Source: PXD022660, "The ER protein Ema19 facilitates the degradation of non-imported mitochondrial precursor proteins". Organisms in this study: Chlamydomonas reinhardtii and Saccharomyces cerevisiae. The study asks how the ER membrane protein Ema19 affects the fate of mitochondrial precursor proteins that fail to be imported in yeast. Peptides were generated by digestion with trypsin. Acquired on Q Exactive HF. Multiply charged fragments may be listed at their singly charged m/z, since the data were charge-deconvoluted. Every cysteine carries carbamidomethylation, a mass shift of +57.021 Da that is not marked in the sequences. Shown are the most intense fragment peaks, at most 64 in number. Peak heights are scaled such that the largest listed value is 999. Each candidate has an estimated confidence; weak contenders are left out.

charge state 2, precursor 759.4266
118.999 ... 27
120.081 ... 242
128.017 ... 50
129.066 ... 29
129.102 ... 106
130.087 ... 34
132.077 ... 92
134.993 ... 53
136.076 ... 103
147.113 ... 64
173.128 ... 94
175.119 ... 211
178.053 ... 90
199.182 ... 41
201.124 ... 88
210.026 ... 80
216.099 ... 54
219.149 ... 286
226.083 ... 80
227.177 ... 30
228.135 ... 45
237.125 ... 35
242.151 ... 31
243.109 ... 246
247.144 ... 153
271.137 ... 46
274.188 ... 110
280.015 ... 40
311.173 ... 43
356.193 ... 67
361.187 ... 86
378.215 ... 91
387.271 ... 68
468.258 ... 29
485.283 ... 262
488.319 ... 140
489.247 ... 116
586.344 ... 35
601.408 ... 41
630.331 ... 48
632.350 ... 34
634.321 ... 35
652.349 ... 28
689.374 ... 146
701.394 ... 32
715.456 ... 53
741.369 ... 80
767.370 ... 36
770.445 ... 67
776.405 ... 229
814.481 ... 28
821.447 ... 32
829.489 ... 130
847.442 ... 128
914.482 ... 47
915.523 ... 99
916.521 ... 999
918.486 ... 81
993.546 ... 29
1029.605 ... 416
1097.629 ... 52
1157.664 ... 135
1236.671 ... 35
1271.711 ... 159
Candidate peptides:
- FVNQISNNITIVR [confident]
Elemental formula: C67H112N20O20
Monoisotopic mass: 1516.8362 Da
Precursor mass error: +1.6 ppm
Share of listed intensity explained: 58%
Backbone bonds with an ion: 10 of 12
Protein match: Vacuolar protein sorting-associated protein 29 (VPS29, P38759)
Organism: Saccharomyces cerevisiae
Marked peaks: 120.081 -> immonium F, 173.128 -> int. IS-CO, 175.119 -> y1, 201.124 -> int. IS, 219.149 -> a2, 228.135 -> int. NI, 242.151 -> int. QI, 243.109 -> int. NQ, 247.144 -> b2, 274.188 -> y2, 356.193 -> int. NQI, 361.187 -> b3, 387.271 -> y3, 488.319 -> y4, 489.247 -> b4, 601.408 -> y5, 829.489 -> y7, 916.521 -> y8, 1029.605 -> y9, 1157.664 -> y10, 1271.711 -> y11